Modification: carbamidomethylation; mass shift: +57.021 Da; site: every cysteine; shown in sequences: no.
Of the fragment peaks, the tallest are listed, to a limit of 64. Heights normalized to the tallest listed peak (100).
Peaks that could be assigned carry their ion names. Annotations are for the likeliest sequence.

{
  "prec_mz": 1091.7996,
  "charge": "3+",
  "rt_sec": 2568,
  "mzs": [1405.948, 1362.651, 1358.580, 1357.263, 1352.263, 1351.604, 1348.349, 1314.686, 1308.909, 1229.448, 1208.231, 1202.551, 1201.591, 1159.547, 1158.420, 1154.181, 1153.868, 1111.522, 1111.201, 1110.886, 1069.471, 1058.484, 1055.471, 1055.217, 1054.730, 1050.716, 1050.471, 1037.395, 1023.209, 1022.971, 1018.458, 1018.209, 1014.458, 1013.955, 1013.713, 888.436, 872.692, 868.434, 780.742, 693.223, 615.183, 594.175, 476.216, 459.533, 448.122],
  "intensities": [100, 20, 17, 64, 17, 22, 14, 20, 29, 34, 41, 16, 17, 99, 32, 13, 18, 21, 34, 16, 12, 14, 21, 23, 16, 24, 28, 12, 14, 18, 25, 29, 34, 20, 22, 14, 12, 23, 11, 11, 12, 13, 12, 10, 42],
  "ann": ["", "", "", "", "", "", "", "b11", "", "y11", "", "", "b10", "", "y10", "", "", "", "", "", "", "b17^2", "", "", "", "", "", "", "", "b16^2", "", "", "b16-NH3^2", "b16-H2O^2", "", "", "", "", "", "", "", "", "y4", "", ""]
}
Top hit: KLCDQIEQSVIYQEYM[Oxidation]ASDDDSYDADR
P(correct): 0.60
Lower-ranked matches: n/a
Measured neutral mass: 3272.377 Da

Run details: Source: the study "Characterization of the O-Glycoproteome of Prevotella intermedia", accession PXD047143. The sample comes from Prevotella intermedia ATCC 25611 = DSM 20706. Sample conditions: strain: ATCC 25611. Digestion of the proteins employed trypsin. Source instrument: Orbitrap Fusion Lumos.